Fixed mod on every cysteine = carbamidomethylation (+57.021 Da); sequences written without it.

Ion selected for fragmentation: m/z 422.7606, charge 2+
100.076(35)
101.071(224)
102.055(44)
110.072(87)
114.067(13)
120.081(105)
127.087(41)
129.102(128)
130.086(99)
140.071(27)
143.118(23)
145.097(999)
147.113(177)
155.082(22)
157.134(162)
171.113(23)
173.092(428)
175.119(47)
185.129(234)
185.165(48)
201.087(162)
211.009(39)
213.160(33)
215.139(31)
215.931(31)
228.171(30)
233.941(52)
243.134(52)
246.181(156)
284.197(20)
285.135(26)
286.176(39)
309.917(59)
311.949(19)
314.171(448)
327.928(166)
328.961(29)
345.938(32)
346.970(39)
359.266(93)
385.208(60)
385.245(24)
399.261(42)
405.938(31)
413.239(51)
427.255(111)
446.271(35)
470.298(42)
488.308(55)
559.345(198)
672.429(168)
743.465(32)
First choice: TALAELVK
Estimated confidence: very high, 99%
PTMs: none; Elemental formula: C38H69N9O12; Share of listed intensity explained: 76%; Bond coverage: 7 of 7; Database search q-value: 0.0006; Protein match: Albumin (Alb, P02770); Residues: 551-558; Precursor neutral mass: 843.507 Da; Cleavage: one end was not made by the enzyme; Order not shown by the fragments: none
Annotation: 147.113: y1 +K; 246.181: y2 +V; 359.266: y3 +L; 488.308: y4 +E; 559.345: y5 +A; 672.429: y6 +L; 743.465: y7 +A; 173.092: b2 +TA; 286.176: b3 +L; 129.102: y1-18; 130.086: y1-17; 228.171: y2-18; 470.298: y4-18; 155.082: b2-18; 145.097: a2; 157.134: int AL-28; 185.129: int AL; 185.165: int LV-28; 201.087: int AE; 213.160: int LV; 215.139: int EL-28; 243.134: int EL; 314.171: int LAE; 385.208: int ALAE; 413.239: int AELV; 427.255: int LAEL; 102.055: immonium E

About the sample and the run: Taxonomy: Rattus norvegicus. Experimental condition: method: nanoLC-MS/MS, data-dependent acquisition, label-free. Proteins were subjected to digestion with trypsin.